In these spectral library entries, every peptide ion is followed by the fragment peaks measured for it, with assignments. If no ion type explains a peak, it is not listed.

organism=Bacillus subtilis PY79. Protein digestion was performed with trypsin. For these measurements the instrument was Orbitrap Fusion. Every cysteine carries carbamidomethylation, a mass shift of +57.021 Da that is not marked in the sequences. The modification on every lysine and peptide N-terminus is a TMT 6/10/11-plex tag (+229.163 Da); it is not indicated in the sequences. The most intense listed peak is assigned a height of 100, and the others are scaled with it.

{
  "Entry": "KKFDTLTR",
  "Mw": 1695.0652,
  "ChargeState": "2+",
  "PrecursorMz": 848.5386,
  "data": [[175.119, 33, "y1"], [230.170, 42, "cleaved tag"], [259.140, 8, "y2-NH3"], [490.300, 100, "y4"], [559.435, 7, "a1"], [587.428, 13, "b1"], [603.897, 20, "b4++"], [605.327, 7, "y5"], [840.036, 18, "prec-NH3++"], [1109.652, 8, "y7"], [1206.785, 31, "b4"], [1207.788, 31, "b4 isotope"]]
}
ID confidence: 0.95

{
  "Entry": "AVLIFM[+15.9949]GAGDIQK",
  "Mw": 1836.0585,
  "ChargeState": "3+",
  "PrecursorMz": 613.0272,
  "data": [[120.081, 24, "imm F"], [177.070, 2, "internal M[+15.9949]G-CO"], [205.065, 7, "internal M[+15.9949]G"], [230.171, 19, "cleaved tag"], [244.094, 2, "internal AGD"], [295.112, 5, "internal FM[+15.9949]"], [301.115, 3, "internal GAGD"], [301.208, 6, "b1"], [352.134, 8, "internal FM[+15.9949]G"], [372.282, 3, "a2"], [376.277, 30, "y1"], [400.277, 21, "b2"], [485.367, 4, "a3"], [486.325, 3, "y2-H2O"], [487.310, 14, "y2-NH3"], [504.336, 48, "y2"], [513.362, 68, "b3"], [598.451, 7, "a4"], [617.421, 21, "y3"], [626.446, 100, "b4"], [732.448, 11, "y4"], [745.520, 6, "a5"], [773.515, 68, "b5"], [789.469, 34, "y5"], [856.551, 4, "b6-CH4SO"], [860.507, 5, "y6"], [913.576, 8, "b7-CH4SO"], [917.528, 16, "y7"], [920.550, 11, "b6"], [977.572, 7, "b7"], [1000.562, 4, "y8-CH4SO"], [1156.658, 13, "b10-CH4SO"], [1220.659, 4, "b10"]]
}
ID confidence: 0.99

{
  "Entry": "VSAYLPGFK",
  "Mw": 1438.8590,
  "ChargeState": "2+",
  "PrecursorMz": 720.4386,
  "data": [[136.076, 6, "imm Y"], [230.171, 66, "cleaved tag"], [301.245, 19, "a1"], [322.141, 4, "internal SAY"], [329.240, 19, "b1"], [376.277, 18, "y1"], [388.277, 3, "a2"], [416.272, 20, "b2"], [459.315, 11, "a3"], [469.300, 4, "b3-H2O"], [487.310, 42, "b3"], [523.346, 8, "y2"], [580.368, 9, "y3"], [622.379, 20, "a4"], [650.374, 60, "b4"], [677.421, 100, "y4"], [735.464, 8, "a5"], [763.458, 28, "b5"], [790.506, 15, "y5"], [917.533, 4, "b7"], [953.570, 5, "y6"], [1024.606, 4, "y7"], [1111.638, 9, "y8"], [1439.873, 38, "prec"]]
}
ID confidence: 0.99

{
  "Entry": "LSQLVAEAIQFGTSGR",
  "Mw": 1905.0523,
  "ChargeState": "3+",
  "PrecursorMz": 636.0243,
  "data": [[120.081, 3, "imm F"], [158.093, 3, "y1-NH3"], [175.120, 5, "y1"], [201.088, 12, "internal AE"], [230.171, 6, "cleaved tag"], [242.151, 3, "internal QL"], [272.125, 4, "internal AEA"], [302.147, 4, "y3-NH3"], [319.174, 4, "y3"], [343.256, 5, "b1"], [420.222, 4, "y4"], [430.288, 9, "b2"], [477.244, 25, "y5"], [530.352, 6, "a3"], [540.337, 7, "b3-H2O"], [558.348, 59, "b3"], [624.313, 35, "y6"], [643.437, 11, "a4"], [671.432, 100, "b4"], [734.361, 10, "y7-H2O"], [735.347, 13, "y7-NH3"], [742.505, 6, "a5"], [752.372, 34, "y7"], [770.500, 63, "b5"], [841.538, 37, "b6"], [865.456, 20, "y8"], [936.494, 15, "y9"], [942.585, 4, "a7"], [970.580, 30, "b7"], [1041.618, 24, "b8"], [1065.536, 9, "y10"], [1136.573, 18, "y11"]]
}
ID confidence: 0.99

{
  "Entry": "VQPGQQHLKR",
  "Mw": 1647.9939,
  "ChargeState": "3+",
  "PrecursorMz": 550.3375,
  "data": [[101.071, 1, "imm Q"], [110.072, 6, "imm H"], [175.119, 3, "y1"], [230.171, 13, "cleaved tag"], [301.245, 2, "a1"], [329.240, 3, "b1"], [457.299, 6, "b2"], [739.434, 2, "b5"], [867.494, 3, "b6"], [1004.552, 2, "b7"], [1095.663, 2, "y7"], [1175.685, 3, "y8-NH3"], [1192.716, 19, "y8"], [1303.752, 7, "y9-NH3"], [1320.775, 5, "y9"], [1649.012, 100, "prec"]]
}
ID confidence: 0.99